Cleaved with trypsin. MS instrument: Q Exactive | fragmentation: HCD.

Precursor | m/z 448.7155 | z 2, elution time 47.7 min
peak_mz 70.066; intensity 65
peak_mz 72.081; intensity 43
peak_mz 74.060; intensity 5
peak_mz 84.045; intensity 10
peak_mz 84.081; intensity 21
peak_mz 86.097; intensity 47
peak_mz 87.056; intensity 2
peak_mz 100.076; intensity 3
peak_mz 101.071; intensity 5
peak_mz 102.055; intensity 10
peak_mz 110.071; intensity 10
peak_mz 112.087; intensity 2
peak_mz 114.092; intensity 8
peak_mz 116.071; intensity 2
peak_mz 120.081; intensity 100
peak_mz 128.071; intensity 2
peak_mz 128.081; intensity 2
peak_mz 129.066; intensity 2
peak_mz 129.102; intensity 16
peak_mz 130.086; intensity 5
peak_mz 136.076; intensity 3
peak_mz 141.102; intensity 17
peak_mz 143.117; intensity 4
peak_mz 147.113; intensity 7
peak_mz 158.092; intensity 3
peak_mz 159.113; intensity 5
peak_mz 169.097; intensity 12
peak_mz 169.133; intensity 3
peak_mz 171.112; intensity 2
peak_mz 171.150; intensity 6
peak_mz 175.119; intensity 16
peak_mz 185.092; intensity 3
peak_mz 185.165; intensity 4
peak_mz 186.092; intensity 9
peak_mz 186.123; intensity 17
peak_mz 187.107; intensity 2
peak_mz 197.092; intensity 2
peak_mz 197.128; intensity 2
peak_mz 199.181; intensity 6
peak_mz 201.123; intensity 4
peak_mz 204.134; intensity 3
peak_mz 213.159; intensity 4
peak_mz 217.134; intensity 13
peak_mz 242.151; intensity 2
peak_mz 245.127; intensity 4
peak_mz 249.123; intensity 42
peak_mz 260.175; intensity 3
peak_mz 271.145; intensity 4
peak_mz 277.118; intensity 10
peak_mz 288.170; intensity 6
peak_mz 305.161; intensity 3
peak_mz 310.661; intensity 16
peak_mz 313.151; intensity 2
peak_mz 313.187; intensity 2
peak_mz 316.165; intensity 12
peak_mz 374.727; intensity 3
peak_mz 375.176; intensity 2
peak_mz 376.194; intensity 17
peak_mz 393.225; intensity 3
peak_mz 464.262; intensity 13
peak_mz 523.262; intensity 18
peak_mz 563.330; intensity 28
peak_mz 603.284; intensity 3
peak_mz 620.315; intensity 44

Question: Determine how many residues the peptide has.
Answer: It has 7 residues.

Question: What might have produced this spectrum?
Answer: FEPFSNR (98%)

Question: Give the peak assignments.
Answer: y1 at 175.119, y3 at 376.194, y4 at 523.262, y5 at 620.315, y5^2 at 310.661, b2 at 277.118, y1-NH3 at 158.092, y5-NH3 at 603.284, a2 at 249.123, internal PF-CO at 217.134, internal PF at 245.127, immonium P at 70.066, immonium E-H2O at 84.045, immonium N at 87.056, immonium E at 102.055, immonium R-NH3 at 112.087, immonium F at 120.081

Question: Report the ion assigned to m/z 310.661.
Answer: At m/z 310.661 the ion is y5^2, which denotes the last 5 residues (PFSNR), charge 2+.